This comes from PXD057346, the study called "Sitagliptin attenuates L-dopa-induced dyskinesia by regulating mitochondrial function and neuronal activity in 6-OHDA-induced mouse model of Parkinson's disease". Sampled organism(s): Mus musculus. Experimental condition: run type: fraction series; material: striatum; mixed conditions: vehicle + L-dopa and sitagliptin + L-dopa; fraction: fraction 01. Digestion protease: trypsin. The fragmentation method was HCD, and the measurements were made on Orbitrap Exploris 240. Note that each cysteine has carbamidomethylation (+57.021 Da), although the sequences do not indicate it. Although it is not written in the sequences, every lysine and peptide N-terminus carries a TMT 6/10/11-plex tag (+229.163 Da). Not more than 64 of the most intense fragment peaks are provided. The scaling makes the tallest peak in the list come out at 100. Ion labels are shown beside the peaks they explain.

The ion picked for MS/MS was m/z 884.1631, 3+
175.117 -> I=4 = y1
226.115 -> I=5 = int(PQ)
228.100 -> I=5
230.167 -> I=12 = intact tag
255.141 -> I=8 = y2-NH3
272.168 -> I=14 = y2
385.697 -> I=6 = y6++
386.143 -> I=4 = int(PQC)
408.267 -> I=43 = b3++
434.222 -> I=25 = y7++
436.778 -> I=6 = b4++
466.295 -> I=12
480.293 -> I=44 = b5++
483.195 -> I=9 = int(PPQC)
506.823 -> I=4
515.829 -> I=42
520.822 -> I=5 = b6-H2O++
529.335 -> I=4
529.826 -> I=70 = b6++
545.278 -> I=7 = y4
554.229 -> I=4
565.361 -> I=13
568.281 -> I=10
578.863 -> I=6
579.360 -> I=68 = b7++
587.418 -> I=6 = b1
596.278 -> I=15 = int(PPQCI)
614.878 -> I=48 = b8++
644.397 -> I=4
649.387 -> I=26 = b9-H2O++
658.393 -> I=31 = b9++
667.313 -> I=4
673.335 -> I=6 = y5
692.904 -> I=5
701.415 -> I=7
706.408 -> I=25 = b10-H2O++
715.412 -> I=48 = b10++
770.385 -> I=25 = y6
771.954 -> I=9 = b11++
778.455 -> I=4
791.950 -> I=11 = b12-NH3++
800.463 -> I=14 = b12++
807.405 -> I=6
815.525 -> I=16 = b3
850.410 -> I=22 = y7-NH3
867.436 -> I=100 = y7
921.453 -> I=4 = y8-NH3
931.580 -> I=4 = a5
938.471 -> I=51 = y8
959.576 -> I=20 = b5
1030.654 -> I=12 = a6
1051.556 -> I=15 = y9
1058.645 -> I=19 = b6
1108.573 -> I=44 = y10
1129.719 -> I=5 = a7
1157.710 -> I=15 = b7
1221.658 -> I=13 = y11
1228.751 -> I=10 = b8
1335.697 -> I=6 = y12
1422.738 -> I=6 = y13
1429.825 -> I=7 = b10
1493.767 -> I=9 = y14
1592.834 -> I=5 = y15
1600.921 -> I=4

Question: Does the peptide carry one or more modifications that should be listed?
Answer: No modification to report.

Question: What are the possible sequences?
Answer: KLDGSVVASNLGIAPPQCIPR
Probability: 0.99
Alternative assignments: n/a

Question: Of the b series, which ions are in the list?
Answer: b1, b3, b4, b5, b6, b7, b8, b9, b10, b11 and b12.

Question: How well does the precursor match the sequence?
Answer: The theoretical value, m/z 884.1753, yields a relative error of -13.8 ppm.

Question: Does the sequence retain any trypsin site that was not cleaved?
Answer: 1 in total, after K1.

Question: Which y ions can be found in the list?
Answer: y1, y2, y4, y5, y6, y7, y8, y9, y10, y11, y12, y13, y14 and y15.